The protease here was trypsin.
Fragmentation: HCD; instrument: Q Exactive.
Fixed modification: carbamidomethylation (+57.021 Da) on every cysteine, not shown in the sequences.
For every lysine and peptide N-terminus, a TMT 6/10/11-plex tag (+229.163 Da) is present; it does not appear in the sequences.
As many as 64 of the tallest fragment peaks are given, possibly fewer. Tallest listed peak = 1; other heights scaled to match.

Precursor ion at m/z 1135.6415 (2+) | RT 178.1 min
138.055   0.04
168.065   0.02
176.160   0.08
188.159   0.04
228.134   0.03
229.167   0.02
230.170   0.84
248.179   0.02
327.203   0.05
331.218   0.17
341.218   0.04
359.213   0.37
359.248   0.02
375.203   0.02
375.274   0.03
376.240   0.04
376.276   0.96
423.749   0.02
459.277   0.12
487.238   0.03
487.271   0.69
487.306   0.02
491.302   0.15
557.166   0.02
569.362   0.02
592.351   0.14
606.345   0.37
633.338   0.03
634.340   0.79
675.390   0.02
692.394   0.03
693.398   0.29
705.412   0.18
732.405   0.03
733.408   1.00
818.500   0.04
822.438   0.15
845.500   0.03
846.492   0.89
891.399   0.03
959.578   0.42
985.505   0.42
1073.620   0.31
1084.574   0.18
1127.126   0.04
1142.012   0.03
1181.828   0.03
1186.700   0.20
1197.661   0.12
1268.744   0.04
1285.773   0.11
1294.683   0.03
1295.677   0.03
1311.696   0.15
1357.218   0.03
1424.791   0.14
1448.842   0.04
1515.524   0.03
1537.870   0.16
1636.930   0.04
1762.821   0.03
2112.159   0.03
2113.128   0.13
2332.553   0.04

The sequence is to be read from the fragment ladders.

Precursor m/z 1135.6415, charge 2+, neutral mass 2269.268 Da.

y ions: C-terminus first, starting mass water plus a proton (19.018):
y1 376.276: +357.258 = K(+229.16)
y2 491.302: +115.026 = D
y3 592.351: +101.049 = T
y4 693.398: +101.047 = T
y5 822.438: +129.040 = E
y6 985.505: +163.067 = Y
y7 1084.574: +99.069 = V
y8 1197.661: +113.087 = L/I
y9 1311.696: +114.035 = N
y10 1424.791: +113.095 = L/I
y11 1537.870: +113.079 = L/I
y12 1636.930: +99.060 = V
Step from the final y ion to the whole peptide (MH+): 633.35 = residues left unassigned

We read the b series from the N-terminus, starting from a proton (1.007):
b1 359.213: +358.206 = E with the terminal +229.16
b2 487.271: +128.058 = Q
b3 634.340: +147.069 = F
b4 733.408: +99.068 = V
b5 846.492: +113.084 = L/I
b6 959.578: +113.086 = L/I
b7 1073.620: +114.042 = N
b8 1186.700: +113.080 = L/I
b9 1285.773: +99.073 = V
b10 1448.842: +163.069 = Y

The peptide that matches is EQFVLLNLVYETTDK, with a calculated mass of 2269.261 Da. The mass differences alone cannot distinguish L from I.

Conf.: 0.99
Fragment ions: 376.276 y1 | 491.302 y2 | 592.351 y3 | 693.398 y4 | 822.438 y5 | 985.505 y6 | 1084.574 y7 | 1197.661 y8 | 1311.696 y9 | 1424.791 y10 | 1537.870 y11 | 1636.930 y12 | 359.213 b1 | 487.271 b2 | 634.340 b3 | 733.408 b4 | 846.492 b5 | 959.578 b6 | 1073.620 b7 | 1186.700 b8 | 1285.773 b9 | 1448.842 b10 | 359.248 y1-NH3 | 675.390 y4-H2O | 1294.683 y9-NH3 | 1268.744 b9-NH3 | 331.218 a1 | 459.277 a2 | 606.345 a3 | 705.412 a4 | 818.500 a5 | 1127.126 parent-NH3 2+ | 228.134 LN internal | 327.203 NLV internal | 341.218 LLN internal | 375.203 QFV internal | 230.170 cleaved tag | 1295.677 y9-NH3 13C